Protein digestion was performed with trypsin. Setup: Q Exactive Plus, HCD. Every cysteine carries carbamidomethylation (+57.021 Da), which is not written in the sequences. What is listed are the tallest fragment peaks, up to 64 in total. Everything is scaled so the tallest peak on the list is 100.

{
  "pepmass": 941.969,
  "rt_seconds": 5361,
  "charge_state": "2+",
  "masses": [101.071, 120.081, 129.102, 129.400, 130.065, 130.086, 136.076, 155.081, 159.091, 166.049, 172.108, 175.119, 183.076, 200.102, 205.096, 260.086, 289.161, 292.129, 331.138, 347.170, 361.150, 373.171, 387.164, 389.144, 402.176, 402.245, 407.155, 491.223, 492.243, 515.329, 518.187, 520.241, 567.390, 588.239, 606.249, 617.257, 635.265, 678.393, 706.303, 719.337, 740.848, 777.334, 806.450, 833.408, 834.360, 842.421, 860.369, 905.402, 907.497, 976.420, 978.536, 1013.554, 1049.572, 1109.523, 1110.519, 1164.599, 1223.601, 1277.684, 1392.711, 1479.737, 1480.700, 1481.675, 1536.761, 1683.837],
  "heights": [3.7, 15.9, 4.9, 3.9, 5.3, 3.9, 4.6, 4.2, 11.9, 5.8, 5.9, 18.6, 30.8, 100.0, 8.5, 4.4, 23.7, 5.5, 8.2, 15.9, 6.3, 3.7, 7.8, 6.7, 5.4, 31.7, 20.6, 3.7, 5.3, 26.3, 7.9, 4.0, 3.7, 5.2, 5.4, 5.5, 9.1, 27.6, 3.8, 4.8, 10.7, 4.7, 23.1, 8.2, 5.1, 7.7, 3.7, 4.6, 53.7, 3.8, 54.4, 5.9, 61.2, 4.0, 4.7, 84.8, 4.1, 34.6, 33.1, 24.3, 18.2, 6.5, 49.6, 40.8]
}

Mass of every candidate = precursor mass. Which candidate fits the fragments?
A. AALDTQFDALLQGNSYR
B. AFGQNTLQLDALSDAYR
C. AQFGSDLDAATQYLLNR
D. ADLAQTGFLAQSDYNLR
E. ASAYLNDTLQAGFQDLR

Option C, AQFGSDLDAATQYLLNR. Matches (b and y ions) = 1 for A, 2 for B, 24 for C, 3 for D and 2 for E.

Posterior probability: 99%
Fragment assignments: 200.10 -> b2, 1164.60 -> y10, 1049.57 -> y9, 978.54 -> y8, 907.50 -> y7, 1536.76 -> y14, 1683.84 -> y15, 1277.68 -> y11, 1392.71 -> y12, 402.25 -> y3, 183.08 -> b2-NH3, 678.39 -> y5, 515.33 -> y4, 1479.74 -> y13, 289.16 -> y2, 806.45 -> y6, 407.16 -> internal FGSD, 175.12 -> y1, 347.17 -> b3, 120.08 -> immonium F, 205.10 -> internal FG, 833.41 -> y15-H2O(2+), 387.16 -> b4-NH3, 842.42 -> y15(2+), 1481.68 -> b14, 172.11 -> a2, 292.13 -> internal QY, 606.25 -> b6, 588.24 -> b6-H2O, 834.36 -> b8, 719.34 -> b7, 136.08 -> immonium Y, 905.40 -> b9, 260.09 -> internal GSD, 373.17 -> internal GSDL, 101.07 -> immonium Q, 491.22 -> b5